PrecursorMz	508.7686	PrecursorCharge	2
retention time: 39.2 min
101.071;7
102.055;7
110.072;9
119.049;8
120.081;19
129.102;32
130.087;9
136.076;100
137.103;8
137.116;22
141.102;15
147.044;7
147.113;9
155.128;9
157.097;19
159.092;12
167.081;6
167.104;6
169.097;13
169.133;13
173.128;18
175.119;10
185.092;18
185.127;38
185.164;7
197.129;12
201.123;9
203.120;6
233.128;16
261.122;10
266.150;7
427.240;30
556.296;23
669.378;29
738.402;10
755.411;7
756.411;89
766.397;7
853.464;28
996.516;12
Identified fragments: 185.127 y1, 556.296 y4, 669.378 y5, 756.411 y6, 853.464 y7, 427.240 y7^2, 261.122 b2, 738.402 y6-18, 233.128 a2, 157.097 int(PS-28), 167.081 int(PS-18), 173.128 int(SL-28), 185.092 int(PS), 201.123 int(SL), 102.055 immonium E, 136.076 immonium Y
Potential peptides:
#1 YPSLELER(+10) (confidence 0.99)
PTMs: a heavy SILAC label on R8; Elemental formula: C39[13C]6H71N7[15N]4O15; Calculated monoisotopic mass: 1015.5214 Da; Error: +1.2 ppm; Intensity explained: 63%; Species: Homo sapiens

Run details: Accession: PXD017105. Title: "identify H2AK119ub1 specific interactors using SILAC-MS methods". Sampled organism(s): Homo sapiens. Conditions of this sample: strain: HEK293T; material: nuclear extract pull-down; extract: mononucleosome pull-down, in-gel digest; bait: H2AK119ub1 mononucleosome and unmodified H2A mononucleosome mixed. Digestion of the proteins employed trypsin. Instrument: Q Exactive, HCD.